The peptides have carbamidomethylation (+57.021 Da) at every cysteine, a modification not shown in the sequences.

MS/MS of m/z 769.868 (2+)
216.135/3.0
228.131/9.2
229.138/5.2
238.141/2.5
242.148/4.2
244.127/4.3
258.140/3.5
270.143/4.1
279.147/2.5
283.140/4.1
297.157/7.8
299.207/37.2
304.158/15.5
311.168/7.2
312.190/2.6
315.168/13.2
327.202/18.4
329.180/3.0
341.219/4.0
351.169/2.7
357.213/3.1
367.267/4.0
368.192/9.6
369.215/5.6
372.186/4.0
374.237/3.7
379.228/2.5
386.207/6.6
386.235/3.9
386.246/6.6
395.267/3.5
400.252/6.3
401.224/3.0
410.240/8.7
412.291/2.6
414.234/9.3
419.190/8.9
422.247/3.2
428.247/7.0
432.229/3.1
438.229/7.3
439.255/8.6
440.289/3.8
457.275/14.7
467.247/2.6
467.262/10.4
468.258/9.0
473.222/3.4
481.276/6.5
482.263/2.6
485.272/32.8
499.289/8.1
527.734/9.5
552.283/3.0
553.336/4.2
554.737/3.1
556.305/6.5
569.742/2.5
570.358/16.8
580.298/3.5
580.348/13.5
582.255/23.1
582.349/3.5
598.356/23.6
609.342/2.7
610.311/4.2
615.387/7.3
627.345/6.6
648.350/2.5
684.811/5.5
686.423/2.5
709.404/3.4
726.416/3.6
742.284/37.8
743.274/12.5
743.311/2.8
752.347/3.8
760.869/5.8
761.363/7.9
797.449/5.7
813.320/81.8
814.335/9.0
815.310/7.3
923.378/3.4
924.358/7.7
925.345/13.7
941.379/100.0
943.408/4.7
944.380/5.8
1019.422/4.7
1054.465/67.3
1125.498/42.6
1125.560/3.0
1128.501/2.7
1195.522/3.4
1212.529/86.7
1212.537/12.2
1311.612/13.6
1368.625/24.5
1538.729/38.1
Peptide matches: {"GLGVSALQACYDER": "99%"}
Modifications: only the fixed ones; Molecular formula: C64H103N19O23S; Theoretical neutral mass: 1537.7195 Da; Explained intensity: 71%; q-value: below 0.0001; Protein: Phosphoserine phosphatase (CCNA_02182, A0A0H3C974); Position in protein: 134-147; Measured neutral mass: 1537.721 Da; Order not fixed by the main ion series: G1-L2, E13-R14
Annotation: {"941.379": "y7", "1212.529": "y10", "813.320": "y6", "1054.465": "y8", "1125.498": "y9", "1538.729": "p", "742.284": "y5", "299.207": "a4", "485.272": "b6", "1368.625": "y12", "598.356": "b7", "582.255": "y4", "327.202": "b4", "570.358": "a7", "304.158": "y2", "457.275": "a6", "1311.612": "y11", "580.348": "b7-H2O", "315.168": "int(GVSA)", "467.262": "b6-H2O", "527.734": "y8^2", "414.234": "b5", "228.131": "b3", "419.190": "y3", "761.363": "p-NH3^2", "924.358": "y7-NH3", "760.869": "p-H2O^2", "797.449": "b9", "684.811": "y12^2", "244.127": "int(GVS)", "242.148": "int(LQ)", "726.416": "b8", "923.378": "y7-H2O", "357.213": "int(LGVS)", "554.737": "y9-NH3^2"}

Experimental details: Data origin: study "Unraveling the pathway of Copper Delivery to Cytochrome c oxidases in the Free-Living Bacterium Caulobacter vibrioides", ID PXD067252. The origin of the sample is Caulobacter vibrioides NA1000. Conditions of this sample: strain: NA1000; material: whole cells. Enzyme: trypsin. The experiment used timsTOF Pro as its mass spectrometer.